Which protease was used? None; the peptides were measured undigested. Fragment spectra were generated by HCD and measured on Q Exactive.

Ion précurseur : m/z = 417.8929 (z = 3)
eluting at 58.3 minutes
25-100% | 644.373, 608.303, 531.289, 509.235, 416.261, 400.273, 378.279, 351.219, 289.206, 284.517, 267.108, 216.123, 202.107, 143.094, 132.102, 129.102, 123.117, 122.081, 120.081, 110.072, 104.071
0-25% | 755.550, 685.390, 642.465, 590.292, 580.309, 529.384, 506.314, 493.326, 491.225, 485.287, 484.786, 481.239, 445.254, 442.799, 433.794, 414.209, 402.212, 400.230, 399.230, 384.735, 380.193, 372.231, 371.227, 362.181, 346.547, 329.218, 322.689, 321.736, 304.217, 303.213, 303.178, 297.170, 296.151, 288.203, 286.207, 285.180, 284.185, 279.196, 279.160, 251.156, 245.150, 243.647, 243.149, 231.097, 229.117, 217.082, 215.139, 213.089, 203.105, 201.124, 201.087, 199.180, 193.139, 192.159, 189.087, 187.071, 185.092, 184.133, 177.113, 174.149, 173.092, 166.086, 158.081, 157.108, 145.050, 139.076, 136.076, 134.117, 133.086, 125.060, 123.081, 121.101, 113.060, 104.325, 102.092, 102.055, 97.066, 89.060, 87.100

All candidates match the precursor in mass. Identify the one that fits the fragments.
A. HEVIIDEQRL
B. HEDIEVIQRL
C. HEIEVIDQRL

The answer is C. b and y ions matched to peaks: 4 for A, 4 for B and 10 for C.

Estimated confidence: firm
Annotation:
| m/z | ion |
|---|---|
| 132.102 | y1 |
| 288.203 | y2 |
| 416.261 | y3 |
| 531.289 | y4 |
| 644.373 | y5 |
| 322.689 | y5++ |
| 267.108 | b2 |
| 380.193 | b3 |
| 509.235 | b4 |
| 608.303 | b5 |
| 362.181 | b3-H2O |
| 491.225 | b4-H2O |
| 590.292 | b5-H2O |
| 481.239 | a4 |
| 580.309 | a5 |
| 102.055 | E immonium |
| 110.072 | H immonium |